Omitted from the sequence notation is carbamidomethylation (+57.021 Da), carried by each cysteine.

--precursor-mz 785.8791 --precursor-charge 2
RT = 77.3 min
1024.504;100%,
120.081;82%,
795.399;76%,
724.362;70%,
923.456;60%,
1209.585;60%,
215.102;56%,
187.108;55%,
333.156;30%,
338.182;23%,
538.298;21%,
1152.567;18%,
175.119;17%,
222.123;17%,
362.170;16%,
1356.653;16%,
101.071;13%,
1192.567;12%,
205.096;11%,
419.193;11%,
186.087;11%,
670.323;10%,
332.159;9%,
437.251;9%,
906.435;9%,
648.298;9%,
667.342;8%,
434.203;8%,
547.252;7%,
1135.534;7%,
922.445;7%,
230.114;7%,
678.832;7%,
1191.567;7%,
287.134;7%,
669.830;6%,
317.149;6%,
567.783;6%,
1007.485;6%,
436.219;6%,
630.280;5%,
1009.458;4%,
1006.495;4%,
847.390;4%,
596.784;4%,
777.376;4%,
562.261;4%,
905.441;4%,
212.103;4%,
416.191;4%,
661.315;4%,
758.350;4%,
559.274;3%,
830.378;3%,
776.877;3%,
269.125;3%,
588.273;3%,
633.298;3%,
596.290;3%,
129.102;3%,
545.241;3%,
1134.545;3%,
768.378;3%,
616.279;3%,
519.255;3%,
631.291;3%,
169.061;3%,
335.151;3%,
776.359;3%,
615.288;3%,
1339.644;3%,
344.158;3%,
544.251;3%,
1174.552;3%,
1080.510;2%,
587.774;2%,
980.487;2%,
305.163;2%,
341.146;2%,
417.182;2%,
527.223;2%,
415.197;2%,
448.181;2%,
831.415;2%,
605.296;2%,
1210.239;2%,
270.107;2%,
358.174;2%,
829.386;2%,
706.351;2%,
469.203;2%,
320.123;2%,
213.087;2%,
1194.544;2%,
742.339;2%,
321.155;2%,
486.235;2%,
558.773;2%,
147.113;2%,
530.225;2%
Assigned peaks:
- 175.119: y1 +R
- 338.182: y2 +Y
- 437.251: y3 +V
- 538.298: y4 +T
- 667.342: y5 +E
- 724.362: y6 +G
- 795.399: y7 +A
- 923.456: y8 +Q
- 1024.504: y9 +T
- 1152.567: y10 +Q
- 1209.585: y11 +G
- 605.296: y11^2
- 1356.653: y12 +F
- 678.832: y12^2
- 215.102: b2 +DV
- 362.170: b3 +F
- 419.193: b4 +G
- 547.252: b5 +Q
- 648.298: b6 +T
- 776.359: b7 +Q
- 847.390: b8 +A
- 321.155: y2-17
- 706.351: y6-18
- 905.441: y8-18
- 906.435: y8-17
- 1006.495: y9-18
- 1007.485: y9-17
- 1134.545: y10-18
- 1135.534: y10-17
- 567.783: y10-18^2
- 1191.567: y11-18
- 1192.567: y11-17
- 596.290: y11-18^2
- 596.784: y11-17^2
- 669.830: y12-18^2
- 670.323: y12-17^2
- 344.158: b3-18
- 530.225: b5-17
- 758.350: b7-18
- 829.386: b8-18
- 187.108: a2
- 519.255: a5
- 776.877: precursor-18^2
- 186.087: GQ internal
- 205.096: FG internal
- 212.103: QT-18 internal
- 230.114: QT internal
- 269.125: GQT-18 internal
- 287.134: GQT internal
- 333.156: FGQ internal
- 358.174: QTQ internal
- 434.203: FGQT internal
- 101.071: imm(Q)
- 120.081: imm(F)
- 777.376: precursor-18^2 M+1
Match: DVFGQTQAGETVYR - 0.99
Precursor mass error: +0.8 ppm | Matched intensity: 86% | Observed mass: 1569.744 Da | Order not shown by the fragments: D1-V2

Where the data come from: Proteins were digested with trypsin. Peptides were fragmented with HCD and the spectra were recorded on Orbitrap Exploris 480.